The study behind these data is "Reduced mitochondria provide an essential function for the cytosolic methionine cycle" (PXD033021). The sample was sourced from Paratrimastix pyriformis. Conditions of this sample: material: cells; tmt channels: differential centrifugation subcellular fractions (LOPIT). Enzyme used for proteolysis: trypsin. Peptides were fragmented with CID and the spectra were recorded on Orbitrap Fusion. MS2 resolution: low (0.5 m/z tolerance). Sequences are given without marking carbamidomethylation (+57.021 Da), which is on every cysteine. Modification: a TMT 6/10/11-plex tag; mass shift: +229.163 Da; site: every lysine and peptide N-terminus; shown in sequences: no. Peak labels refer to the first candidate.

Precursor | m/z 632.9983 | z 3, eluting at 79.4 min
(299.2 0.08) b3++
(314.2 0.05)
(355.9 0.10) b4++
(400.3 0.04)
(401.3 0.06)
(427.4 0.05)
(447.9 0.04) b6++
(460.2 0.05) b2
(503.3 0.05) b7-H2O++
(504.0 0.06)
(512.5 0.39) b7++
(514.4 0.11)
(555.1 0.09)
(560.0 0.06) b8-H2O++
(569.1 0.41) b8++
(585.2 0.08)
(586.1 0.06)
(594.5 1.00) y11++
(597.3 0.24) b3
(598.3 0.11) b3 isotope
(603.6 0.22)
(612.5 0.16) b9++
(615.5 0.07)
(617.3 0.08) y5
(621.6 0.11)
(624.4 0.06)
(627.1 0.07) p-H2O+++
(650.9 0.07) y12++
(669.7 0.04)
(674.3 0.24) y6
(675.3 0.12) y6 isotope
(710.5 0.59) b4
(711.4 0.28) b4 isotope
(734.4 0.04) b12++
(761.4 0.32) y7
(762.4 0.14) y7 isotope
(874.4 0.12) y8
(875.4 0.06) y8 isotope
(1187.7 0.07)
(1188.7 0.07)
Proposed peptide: VMHLPSELSGGEQQR
P(correct): 99%
Chemical formula: C77[13C]4H134N23[15N]O26S; Calculated mass: 1895.9726 Da; Matched intensity: 79%; Backbone bonds with an ion: 9 of 14; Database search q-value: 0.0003; From protein: ABC transporter H family member 2 (PAPYR_9321, A0ABQ8UCT6); Residues: 188-202; Measured neutral mass: 1895.973 Da; Residues whose order the peaks leave open: V1-M2, P5-S6, G11-E12, Q13-R15